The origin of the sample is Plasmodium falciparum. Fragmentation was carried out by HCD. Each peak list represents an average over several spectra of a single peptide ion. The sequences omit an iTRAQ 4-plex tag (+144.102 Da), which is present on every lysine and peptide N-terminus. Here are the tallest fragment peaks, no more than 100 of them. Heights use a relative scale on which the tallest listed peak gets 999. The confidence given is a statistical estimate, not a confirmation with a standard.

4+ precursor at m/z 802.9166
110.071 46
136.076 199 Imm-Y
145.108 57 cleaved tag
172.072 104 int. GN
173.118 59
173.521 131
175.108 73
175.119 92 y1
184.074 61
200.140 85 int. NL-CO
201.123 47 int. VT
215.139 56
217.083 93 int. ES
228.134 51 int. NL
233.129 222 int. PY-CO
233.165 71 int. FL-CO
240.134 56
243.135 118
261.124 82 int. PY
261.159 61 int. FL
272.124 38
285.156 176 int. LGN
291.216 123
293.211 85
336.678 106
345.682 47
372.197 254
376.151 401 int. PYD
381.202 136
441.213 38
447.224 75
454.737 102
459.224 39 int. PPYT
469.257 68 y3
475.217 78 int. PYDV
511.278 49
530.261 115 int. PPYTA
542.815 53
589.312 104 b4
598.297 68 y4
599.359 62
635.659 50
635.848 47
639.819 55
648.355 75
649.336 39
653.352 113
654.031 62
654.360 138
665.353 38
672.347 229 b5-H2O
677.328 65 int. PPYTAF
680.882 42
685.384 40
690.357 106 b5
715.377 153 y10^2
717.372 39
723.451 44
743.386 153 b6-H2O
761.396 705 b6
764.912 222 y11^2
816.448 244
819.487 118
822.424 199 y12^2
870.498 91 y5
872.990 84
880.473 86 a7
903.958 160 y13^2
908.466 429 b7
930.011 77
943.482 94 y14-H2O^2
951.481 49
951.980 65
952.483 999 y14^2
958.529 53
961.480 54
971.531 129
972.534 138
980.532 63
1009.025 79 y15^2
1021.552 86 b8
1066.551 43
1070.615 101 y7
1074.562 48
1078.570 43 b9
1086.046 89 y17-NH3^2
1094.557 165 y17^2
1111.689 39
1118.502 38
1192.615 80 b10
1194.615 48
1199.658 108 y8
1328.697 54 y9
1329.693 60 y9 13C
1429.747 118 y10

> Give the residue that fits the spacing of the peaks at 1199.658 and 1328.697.
gap=129.039; residue=glutamate (E); residue mass=129.043

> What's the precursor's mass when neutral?
3207.637 Da, from (m/z − 1.00728) × 4.

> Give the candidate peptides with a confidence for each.
SPPYTAFLGNLPYDVTEESIKEFFR
Chance of being right: 99%

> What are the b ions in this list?
b4, b5, b6, b7, b8, b9 and b10.

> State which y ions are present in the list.
y1, y3, y4, y5, y7, y8, y9, y10, y11, y12, y13, y14, y15 and y17.

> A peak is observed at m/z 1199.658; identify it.
The peak at m/z 1199.658 belongs to y8, i.e. the last 8 residues (ESIKEFFR), charge 1+.